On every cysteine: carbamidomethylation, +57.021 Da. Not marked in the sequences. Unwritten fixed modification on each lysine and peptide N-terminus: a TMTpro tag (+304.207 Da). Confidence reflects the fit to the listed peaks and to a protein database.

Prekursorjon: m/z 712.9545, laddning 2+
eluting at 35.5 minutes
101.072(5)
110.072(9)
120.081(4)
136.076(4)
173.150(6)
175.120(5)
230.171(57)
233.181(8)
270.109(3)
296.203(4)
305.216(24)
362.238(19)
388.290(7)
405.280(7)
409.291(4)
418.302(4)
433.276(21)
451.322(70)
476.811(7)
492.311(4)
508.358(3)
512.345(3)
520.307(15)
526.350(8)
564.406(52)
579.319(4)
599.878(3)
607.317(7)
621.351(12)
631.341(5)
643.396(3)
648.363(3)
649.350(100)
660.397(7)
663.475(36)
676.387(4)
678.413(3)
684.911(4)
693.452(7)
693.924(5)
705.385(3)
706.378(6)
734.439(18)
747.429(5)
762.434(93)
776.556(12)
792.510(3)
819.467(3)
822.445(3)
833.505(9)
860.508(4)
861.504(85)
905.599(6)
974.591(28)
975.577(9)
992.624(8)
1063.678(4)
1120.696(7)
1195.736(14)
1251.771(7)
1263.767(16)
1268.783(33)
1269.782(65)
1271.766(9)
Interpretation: GASEIVLK
Assignment confidence: confident
Mods: only the fixed ones; Calculated monoisotopic mass: 1423.8896 Da; Precursor error: +3.4 ppm; Matched intensity: 62%; Bond coverage: 7 of 7; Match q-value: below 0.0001; Protein match: Plasma membrane calcium-transporting ATPase 2 (Atp2b2, Q9R0K7); Residues: 581-588; Measured neutral mass: 1423.894 Da
Identified fragments: tag ion 305.216, b1 362.238, a2 405.280, b2 433.276, y1 451.322, a3 492.311, b3 520.307, y2 564.406, a4 621.351, b4-H2O 631.341, b4 649.350, y3 663.475, a5 734.439, b5 762.434, y4 776.556, a6 833.505, b6 861.504, y5 905.599, b7 974.591, y7 1063.678

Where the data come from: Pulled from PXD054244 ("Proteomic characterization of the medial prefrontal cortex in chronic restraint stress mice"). The sample analysed here came from Mus musculus. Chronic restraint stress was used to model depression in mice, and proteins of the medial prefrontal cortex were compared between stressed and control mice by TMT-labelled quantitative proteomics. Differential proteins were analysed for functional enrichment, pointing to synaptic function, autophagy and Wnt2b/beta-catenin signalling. Recorded for this sample: material: medial prefrontal cortex. Peptides were generated by digestion with trypsin. Acquired on Orbitrap Fusion Lumos.